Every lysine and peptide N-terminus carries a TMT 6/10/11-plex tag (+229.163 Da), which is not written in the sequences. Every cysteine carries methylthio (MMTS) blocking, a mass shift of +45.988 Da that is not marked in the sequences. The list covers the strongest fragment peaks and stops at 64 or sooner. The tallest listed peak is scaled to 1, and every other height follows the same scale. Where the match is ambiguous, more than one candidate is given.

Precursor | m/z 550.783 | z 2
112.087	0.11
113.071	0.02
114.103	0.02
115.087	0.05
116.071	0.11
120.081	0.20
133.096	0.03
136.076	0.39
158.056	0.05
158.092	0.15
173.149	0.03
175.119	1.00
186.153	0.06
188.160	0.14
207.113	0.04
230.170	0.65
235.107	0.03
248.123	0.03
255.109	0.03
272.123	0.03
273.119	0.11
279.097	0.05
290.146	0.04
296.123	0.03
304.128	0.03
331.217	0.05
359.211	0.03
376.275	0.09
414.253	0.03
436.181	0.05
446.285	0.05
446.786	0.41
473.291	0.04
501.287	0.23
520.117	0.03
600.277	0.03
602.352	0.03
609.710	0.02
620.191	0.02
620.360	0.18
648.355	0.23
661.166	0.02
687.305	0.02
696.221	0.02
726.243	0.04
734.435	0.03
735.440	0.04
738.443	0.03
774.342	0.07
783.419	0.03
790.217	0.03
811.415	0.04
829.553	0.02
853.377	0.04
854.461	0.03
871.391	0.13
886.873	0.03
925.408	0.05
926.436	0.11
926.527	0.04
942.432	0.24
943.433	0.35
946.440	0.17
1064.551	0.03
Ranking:
- PSSFYDR	very strong
Bond coverage: 6 of 6; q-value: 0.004; From protein: NADH dehydrogenase [ubiquinone] 1 beta subcomplex subunit 5, mitochondrial (NDUFB5, G1TEN5); Position in protein: 59-65
Annotation:
mz,ion
112.087,imm. R-NH3
120.081,imm. F
136.076,imm. Y
158.092,y1-NH3
175.119,y1
207.113,internal SF-CO
230.170,cleaved tag
235.107,internal SF
273.119,y2-NH3
279.097,internal YD
290.146,y2
414.253,b2
436.181,y3-NH3
473.291,a3
501.287,b3
600.277,y4
620.360,a4
648.355,b4
687.305,y5
774.342,y6
783.419,a5
811.415,b5

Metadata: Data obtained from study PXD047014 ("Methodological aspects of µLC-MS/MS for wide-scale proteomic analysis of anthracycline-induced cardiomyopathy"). The sample derives from Oryctolagus cuniculus. The sample: strain: New Zealand White; material: left ventricular myocardium; tmt channels: daunorubicin-treated and saline control, 3 animals each. The proteins underwent trypsin digestion. Mass spectrometer Q Exactive, fragmentation HCD.